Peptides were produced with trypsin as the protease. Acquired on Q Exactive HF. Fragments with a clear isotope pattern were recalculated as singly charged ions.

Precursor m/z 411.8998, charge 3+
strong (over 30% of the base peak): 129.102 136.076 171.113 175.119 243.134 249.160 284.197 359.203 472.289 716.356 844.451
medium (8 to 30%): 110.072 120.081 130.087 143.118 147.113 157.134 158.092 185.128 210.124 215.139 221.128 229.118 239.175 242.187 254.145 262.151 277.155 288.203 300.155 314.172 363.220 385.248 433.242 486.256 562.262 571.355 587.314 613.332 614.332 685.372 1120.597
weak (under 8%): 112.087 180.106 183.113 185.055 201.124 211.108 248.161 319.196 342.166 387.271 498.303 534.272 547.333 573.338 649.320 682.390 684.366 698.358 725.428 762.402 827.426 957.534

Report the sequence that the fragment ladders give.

Given a precursor m/z of 411.8998 and a charge of 3+, the neutral mass equals 1232.678 Da.

y series, read from the C-terminus, beginning at water plus a proton (19.018):
y1 175.119: +156.101 = R
y2 262.151: +87.032 = S
y3 359.203: +97.052 = P
y4 472.289: +113.086 = L/I
y5 587.314: +115.025 = D
y6 716.356: +129.042 = E
y7 844.451: +128.095 = K
y8 957.534: +113.083 = L/I
y9 1120.597: +163.063 = Y
Difference between MH+ and the last y ion: 113.09 = L/I

The b-ion series, read from the N-terminus, with a start of 1.007 (one proton):
b2 277.155: +276.148 = a gap consistent with L/I + Y
b? 762.402: +485.247 = a gap of unknown composition

The peptide that matches is IYLKEDLPSR, with a calculated mass of 1232.676 Da. The ladders do not distinguish L from I.

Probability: 0.99
What each peak is: 175.119 is y1, 262.151 is y2, 359.203 is y3, 180.106 is y3 2+, 472.289 is y4, 587.314 is y5, 716.356 is y6, 844.451 is y7, 957.534 is y8, 1120.597 is y9, 277.155 is b2, 762.402 is b6, 158.092 is y1-NH3, 827.426 is y7-NH3, 249.160 is a2, 486.256 is int(LKED), 112.087 is immonium R-NH3, 136.076 is immonium Y